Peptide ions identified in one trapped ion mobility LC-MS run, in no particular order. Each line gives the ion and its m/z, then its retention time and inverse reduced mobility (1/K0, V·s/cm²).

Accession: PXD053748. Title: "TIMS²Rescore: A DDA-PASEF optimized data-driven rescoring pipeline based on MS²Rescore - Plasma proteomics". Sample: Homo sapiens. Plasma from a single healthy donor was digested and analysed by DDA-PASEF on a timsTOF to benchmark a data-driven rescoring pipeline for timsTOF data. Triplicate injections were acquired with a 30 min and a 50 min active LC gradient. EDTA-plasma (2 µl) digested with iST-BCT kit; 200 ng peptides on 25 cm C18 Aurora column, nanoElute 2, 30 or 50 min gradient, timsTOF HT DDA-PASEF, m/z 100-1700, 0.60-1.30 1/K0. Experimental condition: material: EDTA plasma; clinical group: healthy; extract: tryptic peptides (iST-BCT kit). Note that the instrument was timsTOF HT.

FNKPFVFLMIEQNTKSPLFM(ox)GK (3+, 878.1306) RT 31.8 min; 1/K0 = 1.024
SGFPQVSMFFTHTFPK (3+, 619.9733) RT 31.8 min; 1/K0 = 0.890
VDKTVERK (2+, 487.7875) RT 6.1 min; 1/K0 = 0.827
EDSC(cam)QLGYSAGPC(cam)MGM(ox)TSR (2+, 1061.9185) RT 19.5 min; 1/K0 = 1.144
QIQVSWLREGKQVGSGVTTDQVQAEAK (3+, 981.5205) RT 23.5 min; 1/K0 = 1.058
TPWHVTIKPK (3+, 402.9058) RT 17.4 min; 1/K0 = 0.708
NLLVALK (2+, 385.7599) RT 24.9 min; 1/K0 = 0.742
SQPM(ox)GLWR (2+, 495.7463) RT 18.9 min; 1/K0 = 0.794
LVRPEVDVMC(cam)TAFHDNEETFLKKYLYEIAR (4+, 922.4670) RT 31.5 min; 1/K0 = 1.081
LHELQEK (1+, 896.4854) RT 9.1 min; 1/K0 = 1.145
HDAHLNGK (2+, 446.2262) RT 3.0 min; 1/K0 = 0.765
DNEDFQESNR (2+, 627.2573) RT 10.9 min; 1/K0 = 0.874
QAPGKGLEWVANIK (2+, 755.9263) RT 24.6 min; 1/K0 = 1.080
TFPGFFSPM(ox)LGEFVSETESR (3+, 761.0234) RT 32.7 min; 1/K0 = 0.912
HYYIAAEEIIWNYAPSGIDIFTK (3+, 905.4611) RT 32.8 min; 1/K0 = 0.994
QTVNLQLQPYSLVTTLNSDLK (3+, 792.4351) RT 32.5 min; 1/K0 = 1.040
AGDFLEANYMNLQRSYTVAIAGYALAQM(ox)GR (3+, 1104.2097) RT 32.2 min; 1/K0 = 1.263
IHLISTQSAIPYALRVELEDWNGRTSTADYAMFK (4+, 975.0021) RT 31.7 min; 1/K0 = 1.087
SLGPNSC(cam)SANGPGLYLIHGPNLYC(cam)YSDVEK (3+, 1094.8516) RT 30.2 min; 1/K0 = 1.060
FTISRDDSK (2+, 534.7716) RT 12.7 min; 1/K0 = 0.857
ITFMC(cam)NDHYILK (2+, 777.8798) RT 24.9 min; 1/K0 = 1.058
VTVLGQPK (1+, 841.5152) RT 16.0 min; 1/K0 = 1.129
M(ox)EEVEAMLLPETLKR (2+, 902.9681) RT 27.7 min; 1/K0 = 1.153
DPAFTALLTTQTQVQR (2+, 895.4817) RT 30.1 min; 1/K0 = 1.164
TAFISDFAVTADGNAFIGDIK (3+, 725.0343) RT 32.3 min; 1/K0 = 1.008
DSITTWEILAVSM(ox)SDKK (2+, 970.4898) RT 29.8 min; 1/K0 = 1.226
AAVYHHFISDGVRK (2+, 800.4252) RT 14.2 min; 1/K0 = 1.071